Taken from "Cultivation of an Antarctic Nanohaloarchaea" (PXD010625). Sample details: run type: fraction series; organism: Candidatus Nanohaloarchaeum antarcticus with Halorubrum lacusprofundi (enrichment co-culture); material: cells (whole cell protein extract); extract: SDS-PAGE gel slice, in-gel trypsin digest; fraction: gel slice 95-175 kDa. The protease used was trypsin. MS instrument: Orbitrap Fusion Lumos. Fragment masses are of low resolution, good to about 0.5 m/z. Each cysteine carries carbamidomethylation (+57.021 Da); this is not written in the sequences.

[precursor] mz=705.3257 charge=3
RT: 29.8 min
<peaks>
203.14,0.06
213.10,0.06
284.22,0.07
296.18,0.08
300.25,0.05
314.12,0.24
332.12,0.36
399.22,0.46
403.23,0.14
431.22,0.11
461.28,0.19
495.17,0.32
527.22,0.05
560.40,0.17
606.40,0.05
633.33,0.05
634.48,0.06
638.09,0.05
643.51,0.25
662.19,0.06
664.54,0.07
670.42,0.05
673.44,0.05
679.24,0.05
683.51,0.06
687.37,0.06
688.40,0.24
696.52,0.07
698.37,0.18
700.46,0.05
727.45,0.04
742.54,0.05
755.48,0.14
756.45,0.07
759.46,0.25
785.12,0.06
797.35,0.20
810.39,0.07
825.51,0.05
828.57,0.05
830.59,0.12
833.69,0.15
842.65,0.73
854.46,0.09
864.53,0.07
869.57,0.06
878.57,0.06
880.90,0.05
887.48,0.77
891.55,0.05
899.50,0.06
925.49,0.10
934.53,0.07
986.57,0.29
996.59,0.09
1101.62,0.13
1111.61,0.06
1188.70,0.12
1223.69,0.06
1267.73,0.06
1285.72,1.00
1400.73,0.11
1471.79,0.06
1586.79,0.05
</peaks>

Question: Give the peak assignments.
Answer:
* 461.28 = y4
* 560.40 = y5
* 688.40 = y6
* 759.46 = y7
* 830.59 = y8
* 887.48 = y9
* 986.57 = y10
* 1101.62 = y11
* 1188.70 = y12
* 1285.72 = y13
* 643.51 = y13^2
* 1400.73 = y14
* 1471.79 = y15
* 1586.79 = y16
* 842.65 = y17^2
* 332.12 = b3
* 431.22 = b4
* 670.42 = y6-18
* 1267.73 = y13-18
* 727.45 = y15-18^2
* 833.69 = y17-18^2
* 314.12 = b3-18
* 403.23 = a4

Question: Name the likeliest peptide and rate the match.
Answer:
* [Acetyl]-SSDVPDADPSDVGAAQVTNAR (0.99)

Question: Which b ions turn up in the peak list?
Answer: b3 and b4.

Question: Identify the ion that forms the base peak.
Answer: At m/z 1285.72: y13, corresponding to the last 13 residues (PSDVGAAQVTNAR), charge 1+.